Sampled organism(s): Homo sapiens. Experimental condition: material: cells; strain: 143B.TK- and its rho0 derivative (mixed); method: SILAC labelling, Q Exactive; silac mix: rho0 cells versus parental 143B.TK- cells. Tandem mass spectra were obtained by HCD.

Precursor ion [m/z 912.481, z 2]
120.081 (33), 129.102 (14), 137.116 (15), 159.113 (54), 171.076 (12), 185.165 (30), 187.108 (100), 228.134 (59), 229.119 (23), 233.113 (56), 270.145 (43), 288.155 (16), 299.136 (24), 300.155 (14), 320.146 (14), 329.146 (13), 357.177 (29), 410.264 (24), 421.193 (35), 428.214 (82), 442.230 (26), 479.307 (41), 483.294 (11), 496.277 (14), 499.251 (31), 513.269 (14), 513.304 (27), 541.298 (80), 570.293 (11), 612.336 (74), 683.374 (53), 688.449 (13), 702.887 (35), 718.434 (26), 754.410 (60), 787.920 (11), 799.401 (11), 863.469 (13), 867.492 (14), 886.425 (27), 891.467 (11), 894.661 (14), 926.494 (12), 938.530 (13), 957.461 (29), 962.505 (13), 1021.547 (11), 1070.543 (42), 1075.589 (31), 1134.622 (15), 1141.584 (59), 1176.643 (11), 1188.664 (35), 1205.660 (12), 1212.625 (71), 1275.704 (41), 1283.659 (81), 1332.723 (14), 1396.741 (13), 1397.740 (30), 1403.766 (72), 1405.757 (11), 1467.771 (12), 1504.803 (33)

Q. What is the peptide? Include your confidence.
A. GAVEALAAALAHISGATSVD
Chance of being right: 99%
Next best: n/a

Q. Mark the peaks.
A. y2 (233.113) | y3 (320.146) | y4 (421.193) | y9 (886.425) | y10 (957.461) | y11 (1070.543) | y12 (1141.584) | y13 (1212.625) | y14 (1283.659) | y15 (1396.741) | y16 (1467.771) | b3 (228.134) | b4 (357.177) | b5 (428.214) | b6 (541.298) | b7 (612.336) | b8 (683.374) | b9 (754.410) | b10 (867.492) | b11 (938.530) | b12 (1075.589) | b13 (1188.664) | b14 (1275.704) | b15 (1332.723) | b16 (1403.766) | b17 (1504.803) | a6 (513.304) | int. SV-CO (159.113) | int. SV (187.108) | int. VE (229.119) | int. TSV-H2O (270.145) | int. TSV (288.155) | int. AVE (300.155)

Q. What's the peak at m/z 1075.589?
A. It is b12 at m/z 1075.589: the first 12 residues (GAVEALAAALAH), charge 1+.

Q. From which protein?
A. Nucleolar RNA helicase 2 (DDX21, Q9NR30), residues 606 to 625.

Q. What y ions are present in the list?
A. y2, y3, y4, y9, y10, y11, y12, y13, y14, y15 and y16.

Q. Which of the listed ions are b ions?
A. b3, b4, b5, b6, b7, b8, b9, b10, b11, b12, b13, b14, b15, b16 and b17.